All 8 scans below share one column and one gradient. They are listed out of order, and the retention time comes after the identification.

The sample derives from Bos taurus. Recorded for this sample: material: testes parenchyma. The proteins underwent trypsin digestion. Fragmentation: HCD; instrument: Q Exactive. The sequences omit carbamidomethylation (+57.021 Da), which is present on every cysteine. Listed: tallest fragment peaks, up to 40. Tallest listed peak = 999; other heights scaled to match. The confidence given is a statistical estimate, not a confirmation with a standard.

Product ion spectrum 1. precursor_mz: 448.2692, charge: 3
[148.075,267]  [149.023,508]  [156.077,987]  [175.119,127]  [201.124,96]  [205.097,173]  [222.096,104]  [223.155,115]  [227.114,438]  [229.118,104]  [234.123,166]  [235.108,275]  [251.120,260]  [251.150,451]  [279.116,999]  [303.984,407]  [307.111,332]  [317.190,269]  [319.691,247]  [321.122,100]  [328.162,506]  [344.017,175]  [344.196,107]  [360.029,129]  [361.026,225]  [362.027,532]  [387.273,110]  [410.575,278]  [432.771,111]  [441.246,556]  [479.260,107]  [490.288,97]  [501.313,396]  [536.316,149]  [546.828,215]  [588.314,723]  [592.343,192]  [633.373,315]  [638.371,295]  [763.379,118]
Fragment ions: y1 175.119, y3 387.273, y4 501.313, y5 638.371, y5++ 319.691, y7++ 432.771, y8++ 490.288, y9++ 546.828, y10+++ 410.575, b2 251.150, b4 479.260, b5 592.343, a2 223.155
Likeliest peptide: LHLDLLHNVLR - confident
Eluted at 81.3 min

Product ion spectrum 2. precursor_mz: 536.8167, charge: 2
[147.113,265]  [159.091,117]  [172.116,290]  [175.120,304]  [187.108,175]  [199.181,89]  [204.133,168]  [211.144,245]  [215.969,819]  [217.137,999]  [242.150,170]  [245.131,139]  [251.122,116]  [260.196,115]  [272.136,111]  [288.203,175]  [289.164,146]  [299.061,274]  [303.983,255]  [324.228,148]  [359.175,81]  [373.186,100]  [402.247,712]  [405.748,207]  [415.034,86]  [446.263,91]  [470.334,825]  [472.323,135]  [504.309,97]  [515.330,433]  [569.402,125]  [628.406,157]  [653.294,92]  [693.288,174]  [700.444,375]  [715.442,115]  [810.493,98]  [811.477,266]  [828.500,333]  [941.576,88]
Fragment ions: y1 147.113, y2 260.196, y4 470.334, y5 569.402, y6 700.444, y7 828.500, y8 941.576, b2 245.131, b3 373.186, y7-NH3 811.477, a2 217.137, internal-PLL 324.228, internal-QMV 359.175
Likeliest peptide: MLQMVPLLK - confident
Eluted at 89.6 min

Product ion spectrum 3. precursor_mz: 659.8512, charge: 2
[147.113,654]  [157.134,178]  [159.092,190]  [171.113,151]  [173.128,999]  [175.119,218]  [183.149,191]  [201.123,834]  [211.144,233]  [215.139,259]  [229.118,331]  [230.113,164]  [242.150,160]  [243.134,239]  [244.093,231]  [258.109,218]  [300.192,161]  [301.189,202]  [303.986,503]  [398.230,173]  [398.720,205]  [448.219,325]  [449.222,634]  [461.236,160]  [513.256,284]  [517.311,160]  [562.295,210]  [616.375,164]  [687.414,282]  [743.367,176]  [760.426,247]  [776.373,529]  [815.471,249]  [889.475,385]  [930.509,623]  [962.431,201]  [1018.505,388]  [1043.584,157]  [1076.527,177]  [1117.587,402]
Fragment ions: y1 175.119, y5 517.311, y6 616.375, y7 687.414, y9 815.471, y10 930.509, y11 1043.584, b3-H2O 258.109
Likeliest peptide: TSSLDGAAVAALSR - confident
Eluted at 61.4 min

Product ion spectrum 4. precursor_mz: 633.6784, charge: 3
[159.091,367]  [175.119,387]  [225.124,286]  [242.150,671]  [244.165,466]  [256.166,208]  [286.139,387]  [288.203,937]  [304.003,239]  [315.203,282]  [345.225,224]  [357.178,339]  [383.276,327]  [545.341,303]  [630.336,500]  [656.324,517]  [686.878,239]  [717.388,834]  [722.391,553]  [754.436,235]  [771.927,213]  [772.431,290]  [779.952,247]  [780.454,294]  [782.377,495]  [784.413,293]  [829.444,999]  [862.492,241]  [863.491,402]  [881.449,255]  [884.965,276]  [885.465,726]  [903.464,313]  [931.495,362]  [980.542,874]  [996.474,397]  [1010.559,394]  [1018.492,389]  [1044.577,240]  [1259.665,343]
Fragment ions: y2 244.165, y3 315.203, y6 656.324, y7 784.413, y8 931.495, y9 1044.577, y11 1259.665, y11++ 630.336, y12++ 686.878, y13++ 722.391, y14++ 771.927, y15++ 829.444, b2 242.150, b3 357.178, y16-NH3++ 884.965, b2-NH3 225.124, internal-DVA 286.139, y14++ M+1 772.431
Likeliest peptide: LQDVAISQLFKPEDAPK - confident
Likely also present: DRELGPGGVDWGDSLGLR (3+, m/z 633.65): y1 175.119, y2 288.203, y3 345.225, y5 545.341, y7 717.388, b8 782.377, b9 881.449, y8 903.464, b10 996.474, y9 1018.492
Eluted at 81.4 min

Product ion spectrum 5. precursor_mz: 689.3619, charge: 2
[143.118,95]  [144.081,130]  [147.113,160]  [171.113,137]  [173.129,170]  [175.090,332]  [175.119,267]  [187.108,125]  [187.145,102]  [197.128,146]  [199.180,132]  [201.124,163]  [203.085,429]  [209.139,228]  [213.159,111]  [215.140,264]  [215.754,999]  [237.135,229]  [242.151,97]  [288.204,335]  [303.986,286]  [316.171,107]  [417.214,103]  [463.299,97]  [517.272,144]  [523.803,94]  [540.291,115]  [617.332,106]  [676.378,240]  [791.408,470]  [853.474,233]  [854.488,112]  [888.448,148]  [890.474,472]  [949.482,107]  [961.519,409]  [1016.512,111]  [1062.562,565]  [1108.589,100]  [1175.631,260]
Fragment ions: y1 175.119, y5 676.378, y6 791.408, y7 890.474, y8 961.519, y9 1062.562, y10 1175.631, b2 203.085, b3 316.171, b4 417.214, a2 175.090, internal-AV-CO 143.118, internal-AV 171.113, internal-LT-CO 187.145, internal-LT-H2O 197.128, internal-LT 215.140
Likeliest peptide: AMLTAVDWTLTR - confident
Eluted at 89.6 min

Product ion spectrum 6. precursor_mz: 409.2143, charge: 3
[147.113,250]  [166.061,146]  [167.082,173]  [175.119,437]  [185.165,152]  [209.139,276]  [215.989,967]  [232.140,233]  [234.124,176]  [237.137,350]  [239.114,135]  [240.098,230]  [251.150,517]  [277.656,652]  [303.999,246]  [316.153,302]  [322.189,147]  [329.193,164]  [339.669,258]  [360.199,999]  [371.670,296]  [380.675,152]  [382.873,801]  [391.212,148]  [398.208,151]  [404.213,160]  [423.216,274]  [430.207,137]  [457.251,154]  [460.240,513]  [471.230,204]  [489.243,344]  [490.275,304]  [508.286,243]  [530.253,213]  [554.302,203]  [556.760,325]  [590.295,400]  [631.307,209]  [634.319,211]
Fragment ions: y1 175.119, y2 232.140, y4 360.199, y5 489.243, y6 590.295, b2 251.150, b3 322.189, b5 508.286, y5-H2O 471.230, b4-H2O 391.212, b5-H2O 490.275
Likeliest peptide: LHASVQTEGAGR - confident
Eluted at 19.7 min

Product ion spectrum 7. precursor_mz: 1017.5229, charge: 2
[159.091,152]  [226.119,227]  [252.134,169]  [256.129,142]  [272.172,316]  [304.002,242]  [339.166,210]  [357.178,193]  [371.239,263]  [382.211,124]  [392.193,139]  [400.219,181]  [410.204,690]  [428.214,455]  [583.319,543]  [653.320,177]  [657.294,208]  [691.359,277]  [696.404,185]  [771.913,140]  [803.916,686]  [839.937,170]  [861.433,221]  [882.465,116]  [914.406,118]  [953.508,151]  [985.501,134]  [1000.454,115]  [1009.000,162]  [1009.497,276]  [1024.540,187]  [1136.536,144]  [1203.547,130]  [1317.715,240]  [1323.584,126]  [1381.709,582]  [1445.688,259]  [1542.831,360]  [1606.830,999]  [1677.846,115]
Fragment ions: y2 272.172, y3 371.239, y5 583.319, y6 696.404, y8 882.465, y9 953.508, y10 1024.540, y13 1381.709, y13++ 691.359, y15 1606.830, y15++ 803.916, y16 1677.846, b3 256.129, b4 357.178, b5 428.214, b7 653.320, y13-CH4SO 1317.715, y15-CH4SO 1542.831, y15-CH4SO++ 771.913, b4-H2O 339.166, b5-H2O 410.204, a5 400.219, precursor-NH3++ 1009.000, internal-PQ 226.119, precursor-NH3++ M+1 1009.497
Likeliest peptide: SPATAPQPLM(ox)AAGELPDVPR - confident
Eluted at 73.0 min

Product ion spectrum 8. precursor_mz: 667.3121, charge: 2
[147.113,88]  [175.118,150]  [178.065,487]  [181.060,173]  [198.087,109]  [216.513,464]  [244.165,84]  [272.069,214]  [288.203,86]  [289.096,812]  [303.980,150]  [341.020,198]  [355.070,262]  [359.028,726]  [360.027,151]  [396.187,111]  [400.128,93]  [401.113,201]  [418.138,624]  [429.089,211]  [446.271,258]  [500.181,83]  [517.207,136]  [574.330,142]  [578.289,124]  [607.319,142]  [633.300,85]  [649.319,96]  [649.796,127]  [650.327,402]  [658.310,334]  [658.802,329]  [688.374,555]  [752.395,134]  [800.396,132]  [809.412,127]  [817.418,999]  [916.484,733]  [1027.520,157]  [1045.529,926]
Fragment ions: y1 175.118, y2 288.203, y4 446.271, y5 574.330, y6 688.374, y7 817.418, y8 916.484, y9 1045.529, b2 289.096, b3 418.138, b4 517.207, y7-NH3 800.396, y9-H2O 1027.520, y10-H2O++ 578.289, b2-NH3 272.069, b3-H2O 400.128, b3-NH3 401.113, b4-NH3 500.181, precursor-H2O++ 658.310, precursor-NH3++ 658.802
Likeliest peptide: CQEVENQGTLR - confident
Eluted at 22.8 min